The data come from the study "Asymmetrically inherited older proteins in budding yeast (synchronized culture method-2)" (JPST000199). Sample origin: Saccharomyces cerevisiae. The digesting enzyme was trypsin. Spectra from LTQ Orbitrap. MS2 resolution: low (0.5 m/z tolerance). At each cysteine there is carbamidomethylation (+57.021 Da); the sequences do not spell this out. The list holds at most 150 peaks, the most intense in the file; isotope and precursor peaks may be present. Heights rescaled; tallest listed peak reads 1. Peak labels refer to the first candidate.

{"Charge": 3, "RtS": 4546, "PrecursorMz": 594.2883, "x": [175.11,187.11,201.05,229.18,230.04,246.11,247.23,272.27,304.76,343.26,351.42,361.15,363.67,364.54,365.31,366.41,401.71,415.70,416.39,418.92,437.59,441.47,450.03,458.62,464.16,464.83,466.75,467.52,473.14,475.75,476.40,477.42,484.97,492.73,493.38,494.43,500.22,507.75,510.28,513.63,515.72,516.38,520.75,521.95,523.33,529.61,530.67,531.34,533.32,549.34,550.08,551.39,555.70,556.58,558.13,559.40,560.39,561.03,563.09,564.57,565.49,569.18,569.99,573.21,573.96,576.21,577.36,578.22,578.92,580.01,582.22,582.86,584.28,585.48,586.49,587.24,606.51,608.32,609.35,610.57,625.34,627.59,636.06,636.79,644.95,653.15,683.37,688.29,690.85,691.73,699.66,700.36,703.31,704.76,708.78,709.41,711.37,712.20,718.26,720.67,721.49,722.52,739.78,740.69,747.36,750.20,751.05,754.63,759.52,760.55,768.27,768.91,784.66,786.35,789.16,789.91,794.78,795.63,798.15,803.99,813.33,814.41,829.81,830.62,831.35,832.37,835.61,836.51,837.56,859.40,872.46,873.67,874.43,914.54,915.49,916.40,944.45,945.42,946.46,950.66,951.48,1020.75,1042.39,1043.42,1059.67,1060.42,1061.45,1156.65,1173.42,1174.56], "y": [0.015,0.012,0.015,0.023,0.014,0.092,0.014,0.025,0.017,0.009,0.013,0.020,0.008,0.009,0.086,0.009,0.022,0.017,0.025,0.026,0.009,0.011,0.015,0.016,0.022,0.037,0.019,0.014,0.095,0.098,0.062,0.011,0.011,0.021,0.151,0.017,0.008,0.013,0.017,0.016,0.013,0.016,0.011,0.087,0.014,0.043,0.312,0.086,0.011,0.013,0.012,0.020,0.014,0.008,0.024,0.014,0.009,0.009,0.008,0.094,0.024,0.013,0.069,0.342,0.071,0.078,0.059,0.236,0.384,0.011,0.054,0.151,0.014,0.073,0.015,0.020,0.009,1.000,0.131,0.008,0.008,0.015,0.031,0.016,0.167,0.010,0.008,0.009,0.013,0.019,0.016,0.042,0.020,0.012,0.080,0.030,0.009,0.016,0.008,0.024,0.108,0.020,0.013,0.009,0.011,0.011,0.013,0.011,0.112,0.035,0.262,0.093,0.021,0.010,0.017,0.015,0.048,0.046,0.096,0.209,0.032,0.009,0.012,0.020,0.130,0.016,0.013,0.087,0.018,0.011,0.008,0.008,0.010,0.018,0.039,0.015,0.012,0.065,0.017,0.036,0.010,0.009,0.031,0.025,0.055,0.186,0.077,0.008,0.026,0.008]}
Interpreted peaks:
ion	m/z
y5	608.32
y6	721.49
y7	836.51
y7++	418.92
y8++	475.75
b8	945.42
b8++	473.14
b9	1060.42
b9++	530.67
b10	1173.42
b10++	587.24
b14++	803.99
b9-H2O++	521.95
b10-H2O++	578.22
y5 13C	609.35
y6 13C	722.52
y7 13C	837.56
b8 13C	946.46
b9 13C	1061.45
b10 13C	1174.56
ID: NM[Oxidation]NKPCALDLKM[Oxidation]GTR
ID confidence: more likely than not
Lower-ranked matches: NMNKP[Oxidation]CALDLKM[Oxidation]GTR, less likely
From protein: Inositol hexakisphosphate kinase 1 (KCS1, Q12494) | Species: Saccharomyces cerevisiae